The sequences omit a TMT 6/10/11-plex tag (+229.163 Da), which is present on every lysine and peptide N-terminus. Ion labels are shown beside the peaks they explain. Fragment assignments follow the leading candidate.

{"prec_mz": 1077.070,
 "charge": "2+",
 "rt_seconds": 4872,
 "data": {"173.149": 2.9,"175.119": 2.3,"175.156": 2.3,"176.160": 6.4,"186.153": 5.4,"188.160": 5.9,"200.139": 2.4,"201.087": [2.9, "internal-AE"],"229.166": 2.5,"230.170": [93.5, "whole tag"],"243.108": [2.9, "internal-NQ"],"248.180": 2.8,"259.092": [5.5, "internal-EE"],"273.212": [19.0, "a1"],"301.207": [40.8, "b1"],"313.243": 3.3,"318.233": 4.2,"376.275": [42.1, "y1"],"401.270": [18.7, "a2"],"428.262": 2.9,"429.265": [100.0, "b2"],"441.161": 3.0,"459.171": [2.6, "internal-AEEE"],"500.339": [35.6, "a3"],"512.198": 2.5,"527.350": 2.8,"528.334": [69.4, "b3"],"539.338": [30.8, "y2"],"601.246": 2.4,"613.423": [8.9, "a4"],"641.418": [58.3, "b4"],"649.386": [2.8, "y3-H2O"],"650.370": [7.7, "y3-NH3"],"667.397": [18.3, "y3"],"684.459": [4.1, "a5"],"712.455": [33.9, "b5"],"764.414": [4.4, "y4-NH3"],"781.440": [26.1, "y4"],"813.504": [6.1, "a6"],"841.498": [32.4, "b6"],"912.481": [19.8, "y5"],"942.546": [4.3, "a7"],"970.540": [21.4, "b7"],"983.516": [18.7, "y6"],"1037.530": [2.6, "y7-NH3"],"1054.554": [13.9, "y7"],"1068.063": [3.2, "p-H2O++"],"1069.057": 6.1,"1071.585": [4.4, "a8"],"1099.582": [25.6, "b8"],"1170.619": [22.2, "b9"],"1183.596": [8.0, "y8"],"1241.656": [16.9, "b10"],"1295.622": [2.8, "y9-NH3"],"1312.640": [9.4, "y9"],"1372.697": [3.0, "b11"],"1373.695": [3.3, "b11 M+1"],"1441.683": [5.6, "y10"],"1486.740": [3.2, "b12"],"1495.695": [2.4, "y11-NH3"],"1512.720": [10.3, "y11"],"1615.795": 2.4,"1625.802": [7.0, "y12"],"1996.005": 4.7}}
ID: AQVLAEEEAAMNQYK
Estimated confidence: 0.99
PTMs: only the fixed ones | Backbone bonds with an ion: 14 of 14 | Residues whose order the peaks leave open: none

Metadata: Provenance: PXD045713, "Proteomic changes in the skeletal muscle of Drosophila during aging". The biological source of the sample is Drosophila melanogaster. Protease for the digest: trypsin. Instrument and fragmentation method: Orbitrap Fusion, HCD.